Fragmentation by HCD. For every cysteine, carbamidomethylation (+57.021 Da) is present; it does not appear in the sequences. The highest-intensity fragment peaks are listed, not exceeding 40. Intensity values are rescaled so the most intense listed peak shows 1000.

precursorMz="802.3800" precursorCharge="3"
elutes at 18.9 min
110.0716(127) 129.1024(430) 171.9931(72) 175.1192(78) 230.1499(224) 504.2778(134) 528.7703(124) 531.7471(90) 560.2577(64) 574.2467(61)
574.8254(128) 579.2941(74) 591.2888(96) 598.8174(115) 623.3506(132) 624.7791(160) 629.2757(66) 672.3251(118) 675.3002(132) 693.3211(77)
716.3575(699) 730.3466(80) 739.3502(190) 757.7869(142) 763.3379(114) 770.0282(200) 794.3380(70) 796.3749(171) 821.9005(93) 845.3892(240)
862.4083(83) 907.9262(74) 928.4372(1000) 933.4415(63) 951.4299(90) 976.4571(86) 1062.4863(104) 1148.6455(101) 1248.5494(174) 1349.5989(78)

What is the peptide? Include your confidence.
PPTSAHGN(+0.98)VAEGETKPDPDVTER - confident, 99%

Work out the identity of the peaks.
y1 = 175.1192; y4 = 504.2778; y6 = 716.3575; y8 = 928.4372; y9²⁺ = 528.7703; y10²⁺ = 579.2941; y12²⁺ = 672.3251; y15²⁺ = 821.9005; y17²⁺ = 907.9262; y18²⁺ = 976.4571; y22³⁺ = 770.0282; b6 = 591.2888; b8 = 763.3379; b9 = 862.4083; b10 = 933.4415; b11 = 1062.4863; b11²⁺ = 531.7471; b12²⁺ = 560.2577; b13 = 1248.5494; b13²⁺ = 624.7791; b14 = 1349.5989; b14²⁺ = 675.3002; b15²⁺ = 739.3502; b17²⁺ = 845.3892; b19²⁺ = 951.4299; b15-H2O²⁺ = 730.3466; prec-H2O³⁺ = 796.3749; int(TK) = 230.1499; H immonium = 110.0716